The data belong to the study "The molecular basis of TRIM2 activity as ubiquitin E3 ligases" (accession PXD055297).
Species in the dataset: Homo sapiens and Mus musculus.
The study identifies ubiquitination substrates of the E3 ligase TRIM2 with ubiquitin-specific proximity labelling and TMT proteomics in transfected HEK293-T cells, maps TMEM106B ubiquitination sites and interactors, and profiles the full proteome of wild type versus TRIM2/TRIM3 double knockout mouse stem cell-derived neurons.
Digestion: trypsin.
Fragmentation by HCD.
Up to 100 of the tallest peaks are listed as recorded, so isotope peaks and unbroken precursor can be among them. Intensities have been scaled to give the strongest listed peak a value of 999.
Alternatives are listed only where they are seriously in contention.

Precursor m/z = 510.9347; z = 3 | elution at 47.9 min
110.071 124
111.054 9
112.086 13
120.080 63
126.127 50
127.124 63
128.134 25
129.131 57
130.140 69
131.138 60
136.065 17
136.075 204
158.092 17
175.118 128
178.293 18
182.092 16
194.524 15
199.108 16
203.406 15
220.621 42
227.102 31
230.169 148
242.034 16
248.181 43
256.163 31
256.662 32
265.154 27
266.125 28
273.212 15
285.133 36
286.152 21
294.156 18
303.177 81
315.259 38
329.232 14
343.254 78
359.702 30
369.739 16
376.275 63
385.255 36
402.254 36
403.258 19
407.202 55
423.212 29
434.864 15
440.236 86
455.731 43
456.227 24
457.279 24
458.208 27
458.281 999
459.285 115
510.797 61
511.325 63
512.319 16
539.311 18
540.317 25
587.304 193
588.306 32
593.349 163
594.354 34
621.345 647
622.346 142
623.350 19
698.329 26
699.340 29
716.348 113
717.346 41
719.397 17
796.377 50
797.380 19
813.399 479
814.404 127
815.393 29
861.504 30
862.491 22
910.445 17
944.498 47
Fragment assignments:
| m/z | ion |
|---|---|
| 110.071 | immonium H |
| 112.086 | immonium R-NH3 |
| 120.080 | immonium F |
| 126.127 | tag reporter |
| 127.124 | tag reporter |
| 128.134 | tag reporter |
| 129.131 | tag reporter |
| 130.140 | tag reporter |
| 131.138 | tag reporter |
| 136.075 | immonium Y |
| 158.092 | y1-NH3 |
| 175.118 | y1 |
| 199.108 | internal-PE-CO |
| 220.621 | y3++ |
| 227.102 | internal-PE |
| 230.169 | whole tag |
| 266.125 | internal-HQ |
| 285.133 | internal-FH |
| 286.152 | y2-NH3 |
| 294.156 | y4++ |
| 303.177 | y2 |
| 315.259 | a1 |
| 343.254 | b1 |
| 407.202 | y6++ |
| 423.212 | y3-NH3 |
| 440.236 | y3 |
| 455.731 | y7++ |
| 458.281 | b2 |
| 459.285 | b2 M+1 |
| 587.304 | y4 |
| 588.306 | y4 M+1 |
| 593.349 | a3 |
| 594.354 | a3 M+1 |
| 621.345 | b3 |
| 622.346 | b3 M+1 |
| 623.350 | b3 M+2 |
| 698.329 | y5-H2O |
| 716.348 | y5 |
| 717.346 | y5 M+1 |
| 796.377 | y6-NH3 |
| 797.380 | y6-NH3 M+1 |
| 813.399 | y6 |
| 814.404 | y6 M+1 |
| 910.445 | y7 |
| 944.498 | b6 |
Possible peptides:
1) [TMT6plex]-IDYPPEFHQR [0.99]
PTMs: a TMT 6/10/11-plex tag on the N-terminus | Molecular formula: C68[13C]4H104N17[15N]O19 | Error: -0.5 ppm | Cleavages seen: 9 of 9